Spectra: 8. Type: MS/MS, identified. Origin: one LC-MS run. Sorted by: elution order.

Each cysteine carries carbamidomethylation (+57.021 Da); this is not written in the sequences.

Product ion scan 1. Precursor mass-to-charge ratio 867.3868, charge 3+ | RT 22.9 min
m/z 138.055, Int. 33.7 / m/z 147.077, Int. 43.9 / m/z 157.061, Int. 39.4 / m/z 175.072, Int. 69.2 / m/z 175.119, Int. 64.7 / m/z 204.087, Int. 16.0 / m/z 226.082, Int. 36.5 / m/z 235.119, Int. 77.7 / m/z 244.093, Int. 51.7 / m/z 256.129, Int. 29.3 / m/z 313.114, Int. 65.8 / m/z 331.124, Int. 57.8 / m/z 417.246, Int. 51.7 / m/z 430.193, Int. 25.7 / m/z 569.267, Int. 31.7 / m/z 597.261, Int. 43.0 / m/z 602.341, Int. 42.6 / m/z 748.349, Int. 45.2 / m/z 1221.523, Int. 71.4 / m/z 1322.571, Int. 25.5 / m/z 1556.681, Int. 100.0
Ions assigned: 175.119 -> y1 +R, 417.246 -> y3 +LE, 748.349 -> y6 +ESD, 1221.523 -> y11, 1322.571 -> y12 +T, 1556.681 -> y14 +PH, 175.072 -> b2 +SS, 157.061 -> b2-18, 244.093 -> b3-18, 331.124 -> b4-18, 430.193 -> b5-18, 147.077 -> a2, 235.119 -> int HP
Top hit: SSSSVTASEAHPHTPSSSDESDLER
Chance of being right: 90%
Modified residues: none
Precursor error: +4.4 ppm
Protein: Vasodilator-stimulated phosphoprotein (VASP, F6VZY5)
Order not fixed by the main ion series: S3-H11, P12-H13, P15-D19, E20-D22, L23-E24

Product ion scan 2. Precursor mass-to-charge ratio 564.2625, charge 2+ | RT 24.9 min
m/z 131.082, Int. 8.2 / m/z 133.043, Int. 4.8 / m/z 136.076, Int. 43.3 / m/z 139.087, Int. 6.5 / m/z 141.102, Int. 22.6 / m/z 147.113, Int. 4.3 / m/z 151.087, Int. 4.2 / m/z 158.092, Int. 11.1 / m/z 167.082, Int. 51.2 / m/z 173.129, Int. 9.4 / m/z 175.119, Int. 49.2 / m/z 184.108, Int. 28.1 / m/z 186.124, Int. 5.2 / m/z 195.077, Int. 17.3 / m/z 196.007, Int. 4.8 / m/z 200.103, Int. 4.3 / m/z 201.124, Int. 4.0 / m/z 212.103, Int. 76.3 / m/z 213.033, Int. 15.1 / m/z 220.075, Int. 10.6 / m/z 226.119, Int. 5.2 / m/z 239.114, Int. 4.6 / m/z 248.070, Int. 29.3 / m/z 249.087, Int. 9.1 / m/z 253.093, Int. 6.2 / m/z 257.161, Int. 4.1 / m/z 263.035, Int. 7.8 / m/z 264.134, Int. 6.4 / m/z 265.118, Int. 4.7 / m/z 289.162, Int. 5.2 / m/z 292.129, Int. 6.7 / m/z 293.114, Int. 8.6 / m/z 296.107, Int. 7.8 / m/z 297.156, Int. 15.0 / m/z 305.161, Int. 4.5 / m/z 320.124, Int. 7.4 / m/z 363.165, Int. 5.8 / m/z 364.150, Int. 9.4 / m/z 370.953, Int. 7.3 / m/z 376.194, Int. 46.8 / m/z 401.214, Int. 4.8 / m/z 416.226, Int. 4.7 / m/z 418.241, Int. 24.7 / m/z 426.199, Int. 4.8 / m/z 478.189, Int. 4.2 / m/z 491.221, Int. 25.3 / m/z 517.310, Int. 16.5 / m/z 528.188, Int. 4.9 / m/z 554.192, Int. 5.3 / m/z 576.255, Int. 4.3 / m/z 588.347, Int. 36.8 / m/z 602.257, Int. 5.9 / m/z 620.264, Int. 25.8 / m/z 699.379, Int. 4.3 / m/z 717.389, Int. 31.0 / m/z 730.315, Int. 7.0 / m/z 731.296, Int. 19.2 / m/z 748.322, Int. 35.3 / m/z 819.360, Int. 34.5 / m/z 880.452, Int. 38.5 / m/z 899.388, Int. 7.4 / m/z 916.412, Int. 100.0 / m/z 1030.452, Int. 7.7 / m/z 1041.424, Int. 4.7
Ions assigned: 175.119 -> y1 +R, 418.241 -> y4 +GSV, 517.310 -> y5 +V, 588.347 -> y6 +A, 717.389 -> y7 +E, 880.452 -> y8 +Y, 248.070 -> b2 +SC, 158.092 -> y1-17, 257.161 -> y2-17, 401.214 -> y4-17, 699.379 -> y7-18, 220.075 -> a2, 364.150 -> int YEA, 133.043 -> imm(C(cam)), 136.076 -> imm(Y)
Top hit: SCYEAVGSVR
Chance of being right: 99%
Modified residues: only the fixed ones
Precursor error: +2.4 ppm
Protein: Methylthioribose-1-phosphate isomerase (MRI1, F7DQY2)
Order not fixed by the main ion series: S1-C2, G7-V9

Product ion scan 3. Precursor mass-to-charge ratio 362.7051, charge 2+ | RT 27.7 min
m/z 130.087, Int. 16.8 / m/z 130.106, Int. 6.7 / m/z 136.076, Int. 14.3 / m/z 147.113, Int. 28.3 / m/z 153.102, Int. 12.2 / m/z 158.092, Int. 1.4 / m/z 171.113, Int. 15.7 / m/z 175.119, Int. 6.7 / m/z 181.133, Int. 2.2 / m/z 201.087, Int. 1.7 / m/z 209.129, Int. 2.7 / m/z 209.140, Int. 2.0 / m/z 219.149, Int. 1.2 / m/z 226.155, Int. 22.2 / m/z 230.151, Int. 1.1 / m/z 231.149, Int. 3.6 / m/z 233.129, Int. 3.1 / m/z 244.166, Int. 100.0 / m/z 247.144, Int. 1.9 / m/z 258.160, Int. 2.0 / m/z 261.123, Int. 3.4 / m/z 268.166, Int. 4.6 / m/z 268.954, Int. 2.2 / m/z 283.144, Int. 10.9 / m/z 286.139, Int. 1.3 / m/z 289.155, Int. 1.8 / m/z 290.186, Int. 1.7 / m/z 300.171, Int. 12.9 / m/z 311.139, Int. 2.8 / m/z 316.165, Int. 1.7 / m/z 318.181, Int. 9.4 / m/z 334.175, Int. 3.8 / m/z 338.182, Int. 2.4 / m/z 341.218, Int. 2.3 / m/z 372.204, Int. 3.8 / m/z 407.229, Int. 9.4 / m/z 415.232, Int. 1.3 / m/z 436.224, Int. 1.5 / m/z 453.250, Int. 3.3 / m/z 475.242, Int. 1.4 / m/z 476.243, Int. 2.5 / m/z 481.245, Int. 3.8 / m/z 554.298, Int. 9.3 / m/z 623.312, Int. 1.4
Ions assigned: 147.113 -> y1 +K, 244.166 -> y2 +P, 341.218 -> y3 +P, 481.245 -> b5, 130.087 -> y1-17, 226.155 -> y2-18, 158.092 -> a2
Top hit: NAPTPPK
Chance of being right: 95%
Modified residues: none
Precursor error: +5.7 ppm
Protein: Tyrosine-protein kinase (ABL2, A0A5F5PM28)
Order not fixed by the main ion series: N1-T4

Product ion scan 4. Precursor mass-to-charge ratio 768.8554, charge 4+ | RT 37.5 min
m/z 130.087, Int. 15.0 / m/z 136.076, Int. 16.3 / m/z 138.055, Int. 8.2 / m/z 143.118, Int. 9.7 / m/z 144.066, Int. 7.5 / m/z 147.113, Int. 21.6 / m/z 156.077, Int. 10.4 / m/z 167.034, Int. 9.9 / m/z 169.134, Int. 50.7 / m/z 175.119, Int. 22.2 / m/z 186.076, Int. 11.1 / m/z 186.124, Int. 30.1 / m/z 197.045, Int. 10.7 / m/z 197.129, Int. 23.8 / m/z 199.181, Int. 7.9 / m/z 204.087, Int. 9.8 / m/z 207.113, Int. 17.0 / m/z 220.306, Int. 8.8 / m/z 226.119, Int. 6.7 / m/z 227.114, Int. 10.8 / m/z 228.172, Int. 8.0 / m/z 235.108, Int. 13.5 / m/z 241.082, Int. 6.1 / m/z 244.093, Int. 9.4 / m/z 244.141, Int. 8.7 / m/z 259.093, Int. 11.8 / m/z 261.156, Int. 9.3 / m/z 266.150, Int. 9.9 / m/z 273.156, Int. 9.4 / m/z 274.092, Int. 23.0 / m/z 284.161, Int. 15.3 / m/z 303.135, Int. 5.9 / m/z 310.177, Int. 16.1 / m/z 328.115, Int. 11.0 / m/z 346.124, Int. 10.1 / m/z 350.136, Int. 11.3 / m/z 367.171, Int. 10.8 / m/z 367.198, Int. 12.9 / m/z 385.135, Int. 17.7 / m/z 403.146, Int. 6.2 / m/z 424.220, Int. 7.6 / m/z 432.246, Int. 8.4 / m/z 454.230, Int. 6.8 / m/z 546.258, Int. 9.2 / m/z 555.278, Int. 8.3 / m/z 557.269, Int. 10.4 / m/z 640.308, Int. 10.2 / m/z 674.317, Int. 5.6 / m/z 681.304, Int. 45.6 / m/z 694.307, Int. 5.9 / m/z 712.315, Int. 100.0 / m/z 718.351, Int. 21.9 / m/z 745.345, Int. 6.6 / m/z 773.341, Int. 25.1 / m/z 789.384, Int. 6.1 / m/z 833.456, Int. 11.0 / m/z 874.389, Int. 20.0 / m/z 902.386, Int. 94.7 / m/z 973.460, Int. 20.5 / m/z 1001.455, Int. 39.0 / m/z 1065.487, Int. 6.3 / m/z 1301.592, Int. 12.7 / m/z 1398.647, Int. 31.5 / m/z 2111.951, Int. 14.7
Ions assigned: 147.113 -> y1 +K, 261.156 -> y2 +N, 424.220 -> y3 +Y, 681.304 -> y5 +PC, 1301.592 -> y11, 1398.647 -> y12 +P, 244.141 -> b2 +SR, 557.269 -> b5 +PSE, 773.341 -> b7 +SE, 902.386 -> b8 +E, 1001.455 -> b9 +V, 130.087 -> y1-17, 227.114 -> b2-17, 745.345 -> a7, 874.389 -> a8, 973.460 -> a9, 266.150 -> int PVS-18, 284.161 -> int PVS, 328.115 -> int ESE-18, 346.124 -> int ESE, 350.136 -> int SFD, 546.258 -> int PVSFD, 674.317 -> int PVSFDQ, 136.076 -> imm(Y)
Top hit: SRPSESEEVPVSFDQPPEGSHLPCYNK
Chance of being right: 90%
Modified residues: only the fixed ones
Precursor error: -0.2 ppm
Protein: RCSD domain containing 1 (RCSD1, A0A9L0S1M4)
Order not fixed by the main ion series: S1-R2, P3-E5, S6-E7, P10-Q15, P17-L22, P23-C24

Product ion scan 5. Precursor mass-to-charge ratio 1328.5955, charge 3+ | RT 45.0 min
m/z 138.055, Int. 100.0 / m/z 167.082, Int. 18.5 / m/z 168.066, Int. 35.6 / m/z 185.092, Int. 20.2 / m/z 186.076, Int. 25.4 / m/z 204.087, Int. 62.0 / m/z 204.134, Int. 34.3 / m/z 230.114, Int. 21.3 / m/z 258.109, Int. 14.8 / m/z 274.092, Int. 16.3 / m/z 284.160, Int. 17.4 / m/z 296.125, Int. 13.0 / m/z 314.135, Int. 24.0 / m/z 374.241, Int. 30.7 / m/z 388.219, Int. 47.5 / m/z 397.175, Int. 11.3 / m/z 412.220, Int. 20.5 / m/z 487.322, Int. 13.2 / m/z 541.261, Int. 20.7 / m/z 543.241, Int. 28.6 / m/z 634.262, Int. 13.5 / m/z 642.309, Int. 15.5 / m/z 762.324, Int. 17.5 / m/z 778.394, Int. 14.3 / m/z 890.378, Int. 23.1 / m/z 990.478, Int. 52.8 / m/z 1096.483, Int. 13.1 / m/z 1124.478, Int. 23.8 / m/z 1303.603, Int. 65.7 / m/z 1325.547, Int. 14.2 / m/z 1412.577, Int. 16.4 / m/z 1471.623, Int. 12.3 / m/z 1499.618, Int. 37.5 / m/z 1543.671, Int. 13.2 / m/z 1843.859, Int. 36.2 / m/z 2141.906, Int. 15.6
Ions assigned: 204.134 -> y2 +GK, 374.241 -> y4 +GI, 487.322 -> y5 +L, 778.394 -> y7 +CM, 990.478 -> y9 +PD, 1303.603 -> y12 +PSE, 1843.859 -> y17, 634.262 -> b5, 762.324 -> b6 +Q, 890.378 -> b7 +Q, 1124.478 -> b9 +SF, 1325.547 -> b11 +SN, 1412.577 -> b12 +S, 1499.618 -> b13 +S, 1543.671 -> y14-17, 1096.483 -> a9, 1471.623 -> a13, 167.082 -> int SP-18, 185.092 -> int SP, 230.114 -> int TQ, 258.109 -> int QE, 284.160 -> int VPS, 296.125 -> int PTD-18, 314.135 -> int PTD, 412.220 -> int QVPS, 541.261 -> int PSVQE, 543.241 -> int PTDTQ, 642.309 -> int PTDTQV
Top hit: RCSETQQSFSNSSPTDTQVPSVQEPSEPDCMLGIGK
Chance of being right: 90%
Modified residues: only the fixed ones
Precursor error: +0.7 ppm
Protein: Plasminogen (PLG, A0A9L0SQ87)
Order not fixed by the main ion series: R1-T5, S8-F9, S10-N11, P14-V19, P20-E24, P25-E27, P28-D29, C30-M31, G33-I34, G35-K36

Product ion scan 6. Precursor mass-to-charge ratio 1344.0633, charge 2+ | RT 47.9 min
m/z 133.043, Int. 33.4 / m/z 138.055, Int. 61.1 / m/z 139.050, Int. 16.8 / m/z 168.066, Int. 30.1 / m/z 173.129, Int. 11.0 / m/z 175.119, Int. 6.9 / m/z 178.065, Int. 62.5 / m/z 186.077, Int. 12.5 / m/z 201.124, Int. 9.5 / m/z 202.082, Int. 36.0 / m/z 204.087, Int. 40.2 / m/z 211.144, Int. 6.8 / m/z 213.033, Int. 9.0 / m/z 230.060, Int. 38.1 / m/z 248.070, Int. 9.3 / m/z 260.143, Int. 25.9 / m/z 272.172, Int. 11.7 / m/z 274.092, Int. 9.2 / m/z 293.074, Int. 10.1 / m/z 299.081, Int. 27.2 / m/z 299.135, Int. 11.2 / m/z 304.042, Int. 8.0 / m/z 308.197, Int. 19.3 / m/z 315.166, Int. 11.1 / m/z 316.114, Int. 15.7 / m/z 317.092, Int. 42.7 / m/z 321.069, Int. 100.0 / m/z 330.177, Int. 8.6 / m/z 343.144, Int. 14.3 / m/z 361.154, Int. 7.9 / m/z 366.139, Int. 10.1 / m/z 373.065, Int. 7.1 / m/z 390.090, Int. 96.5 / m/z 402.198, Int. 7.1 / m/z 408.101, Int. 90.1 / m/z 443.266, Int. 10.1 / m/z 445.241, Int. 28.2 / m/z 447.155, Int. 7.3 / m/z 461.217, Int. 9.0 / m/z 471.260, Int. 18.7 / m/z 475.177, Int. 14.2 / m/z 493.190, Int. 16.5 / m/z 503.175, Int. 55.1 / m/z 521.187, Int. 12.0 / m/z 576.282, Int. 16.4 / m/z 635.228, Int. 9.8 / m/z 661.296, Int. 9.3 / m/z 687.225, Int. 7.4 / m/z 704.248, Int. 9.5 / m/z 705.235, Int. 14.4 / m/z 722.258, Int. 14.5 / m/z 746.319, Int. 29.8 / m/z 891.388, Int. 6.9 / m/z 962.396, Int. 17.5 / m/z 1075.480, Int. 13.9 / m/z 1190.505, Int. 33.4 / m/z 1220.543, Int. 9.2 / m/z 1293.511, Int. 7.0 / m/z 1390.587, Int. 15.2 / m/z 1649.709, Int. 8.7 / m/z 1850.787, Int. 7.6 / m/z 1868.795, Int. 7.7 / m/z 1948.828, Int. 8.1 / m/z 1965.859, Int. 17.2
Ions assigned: 445.241 -> y4, 576.282 -> y5 +M, 891.388 -> y8 +DAE, 1220.543 -> y11 +SEI, 1868.795 -> y16, 1965.859 -> y17 +P, 321.069 -> b2 +CC, 408.101 -> b3 +S, 521.187 -> b4 +I, 635.228 -> b5 +N, 722.258 -> b6 +S, 299.135 -> y3-18, 1850.787 -> y16-18, 1948.828 -> y17-17, 390.090 -> b3-18, 503.175 -> b4-18, 704.248 -> b6-18, 705.235 -> b6-17, 133.043 -> a1, 293.074 -> a2, 493.190 -> a4, 173.129 -> int SI-28, 201.124 -> int SI, 202.082 -> int NS, 211.144 -> int PL, 230.060 -> int CS-18, 248.070 -> int CS, 260.143 -> int MK, 308.197 -> int PPL, 315.166 -> int SIN, 316.114 -> int DAE, 330.177 -> int KNS, 343.144 -> int CSI-18, 361.154 -> int CSI, 402.198 -> int SINS, 447.155 -> int DAEM, 461.217 -> int MKNS, 471.260 -> int PPLY, 746.319 -> int PPLYCD
Top hit: CCSINSPPLYCDSEIDAEMKNSP
Chance of being right: 90%
Modified residues: only the fixed ones
Precursor error: +3.8 ppm
Protein: Vitamin D-binding protein (GC, F6T0P6)
Order not fixed by the main ion series: P8-D12, S13-I15, D16-E18, K20-P23

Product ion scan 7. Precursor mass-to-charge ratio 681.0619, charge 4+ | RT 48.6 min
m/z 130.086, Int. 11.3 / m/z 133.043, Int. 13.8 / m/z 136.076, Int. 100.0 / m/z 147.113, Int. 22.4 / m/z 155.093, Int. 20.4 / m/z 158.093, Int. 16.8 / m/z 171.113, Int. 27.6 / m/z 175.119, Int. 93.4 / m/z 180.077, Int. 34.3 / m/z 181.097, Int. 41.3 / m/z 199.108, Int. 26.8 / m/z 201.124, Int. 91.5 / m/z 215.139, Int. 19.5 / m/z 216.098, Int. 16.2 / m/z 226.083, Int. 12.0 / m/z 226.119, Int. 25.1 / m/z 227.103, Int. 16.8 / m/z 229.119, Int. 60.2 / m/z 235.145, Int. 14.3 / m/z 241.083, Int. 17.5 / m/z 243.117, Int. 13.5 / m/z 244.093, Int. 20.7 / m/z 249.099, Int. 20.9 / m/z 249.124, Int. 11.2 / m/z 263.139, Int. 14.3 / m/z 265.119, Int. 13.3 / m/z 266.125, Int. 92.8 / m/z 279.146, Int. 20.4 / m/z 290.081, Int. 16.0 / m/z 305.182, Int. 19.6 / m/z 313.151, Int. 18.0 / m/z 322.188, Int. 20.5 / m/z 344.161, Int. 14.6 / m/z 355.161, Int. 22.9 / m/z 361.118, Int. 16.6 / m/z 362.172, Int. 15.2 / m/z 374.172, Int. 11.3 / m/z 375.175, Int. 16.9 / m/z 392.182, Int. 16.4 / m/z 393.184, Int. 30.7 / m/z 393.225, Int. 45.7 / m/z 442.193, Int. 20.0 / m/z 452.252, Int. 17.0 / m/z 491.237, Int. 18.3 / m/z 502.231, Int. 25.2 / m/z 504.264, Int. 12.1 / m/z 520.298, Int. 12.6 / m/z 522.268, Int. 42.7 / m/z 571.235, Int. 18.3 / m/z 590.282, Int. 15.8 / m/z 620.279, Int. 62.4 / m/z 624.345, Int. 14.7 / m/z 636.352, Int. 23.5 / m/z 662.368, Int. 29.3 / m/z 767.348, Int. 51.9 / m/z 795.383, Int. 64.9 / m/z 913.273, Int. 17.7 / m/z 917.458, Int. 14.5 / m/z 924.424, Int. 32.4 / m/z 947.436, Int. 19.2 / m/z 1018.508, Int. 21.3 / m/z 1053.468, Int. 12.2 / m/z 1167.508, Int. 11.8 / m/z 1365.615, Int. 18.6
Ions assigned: 175.119 -> y1 +R, 322.188 -> y2 +F, 393.225 -> y3 +A, 522.268 -> y4 +E, 795.383 -> y6 +IC, 924.424 -> y7 +E, 1053.468 -> y8 +E, 1167.508 -> y9 +N, 1365.615 -> y11 +PT, 266.125 -> b2 +HQ, 491.237 -> b4 +PQ, 620.279 -> b5 +E, 767.348 -> b6 +F, 158.093 -> y1-17, 249.099 -> b2-17, 375.175 -> b6-18^2, 947.436 -> b8-18, 171.113 -> int PT-28, 181.097 -> int PT-18, 199.108 -> int PT, 201.124 -> int VE-28, 216.098 -> int TN, 226.083 -> int NE-18, 226.119 -> int QP, 227.103 -> int EP, 229.119 -> int VE, 235.145 -> int YV-28, 244.093 -> int NE, 263.139 -> int YV, 265.119 -> int TY, 290.081 -> int CE, 313.151 -> int PTN, 344.161 -> int PTY-18, 355.161 -> int PQE, 361.118 -> int CEA, 362.172 -> int PTY, 374.172 -> int EFP, 392.182 -> int YVE, 442.193 -> int EPTN, 502.231 -> int PQEF, 571.235 -> int PTNEE, 590.282 -> int PTYVE, 133.043 -> imm(C(cam)), 136.076 -> imm(Y)
Top hit: HQPQEFPTYVEPTNEEICEAFR
Chance of being right: 99%
Modified residues: only the fixed ones
Precursor error: +0.3 ppm
Protein: Vitamin D-binding protein (GC, F6T0P6)
Order not fixed by the main ion series: H1-Q2, P3-Q4, P7-E11, P12-T13, I17-C18

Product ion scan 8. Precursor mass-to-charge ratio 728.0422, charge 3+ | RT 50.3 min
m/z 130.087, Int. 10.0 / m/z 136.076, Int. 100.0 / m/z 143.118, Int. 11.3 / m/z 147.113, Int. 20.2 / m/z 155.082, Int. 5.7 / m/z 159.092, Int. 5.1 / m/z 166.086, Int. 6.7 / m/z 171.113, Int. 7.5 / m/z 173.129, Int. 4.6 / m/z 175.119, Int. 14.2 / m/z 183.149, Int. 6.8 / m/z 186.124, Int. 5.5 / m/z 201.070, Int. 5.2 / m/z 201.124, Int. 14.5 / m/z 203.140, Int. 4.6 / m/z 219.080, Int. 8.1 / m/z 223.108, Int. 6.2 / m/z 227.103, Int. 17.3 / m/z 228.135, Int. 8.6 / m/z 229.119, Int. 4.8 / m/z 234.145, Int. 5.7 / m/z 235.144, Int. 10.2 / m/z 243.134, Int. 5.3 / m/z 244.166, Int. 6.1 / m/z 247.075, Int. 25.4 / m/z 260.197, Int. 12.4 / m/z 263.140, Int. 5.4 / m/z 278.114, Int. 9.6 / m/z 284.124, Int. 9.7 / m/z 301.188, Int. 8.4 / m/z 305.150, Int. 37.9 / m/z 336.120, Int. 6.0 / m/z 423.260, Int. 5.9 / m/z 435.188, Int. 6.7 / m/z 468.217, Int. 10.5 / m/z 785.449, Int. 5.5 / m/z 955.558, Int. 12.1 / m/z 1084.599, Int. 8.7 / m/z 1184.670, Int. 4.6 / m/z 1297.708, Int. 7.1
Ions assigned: 147.113 -> y1 +K, 244.166 -> y2 +P, 301.188 -> y3 +G, 785.449 -> y8, 955.558 -> y10 +GL, 1084.599 -> y11 +E, 1297.708 -> y13 +NV, 247.075 -> b2 +MD, 130.087 -> y1-17, 219.080 -> a2, 228.135 -> int GGL, 284.124 -> int EGP
Top hit: MDIEGPEINVEGLEGGLKGPK
Chance of being right: 90%
Modified residues: none
Precursor error: +2.8 ppm
Protein: AHNAK nucleoprotein (AHNAK, A0A3Q2HJF2)
Order not fixed by the main ion series: M1-D2, I3-I8, N9-V10, G12-L13, E14-K18

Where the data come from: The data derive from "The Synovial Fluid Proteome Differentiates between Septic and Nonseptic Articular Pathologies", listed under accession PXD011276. The sample analysed here came from Equus caballus. Synovial fluid treated with hyaluronidase, low-abundance proteins enriched with ProteoMiner beads, on-bead trypsin digestion with RapiGest; nano-LC C18 2 h gradient, Q Exactive HF positive DDA top12 HCD; Progenesis QI label-free quantification. Recorded for this sample: material: synovial fluid; health: healthy; collection: post mortem, abattoir; extract: ProteoMiner low-abundance protein enrichment, on-bead tryptic digest. The enzyme used for digestion was trypsin.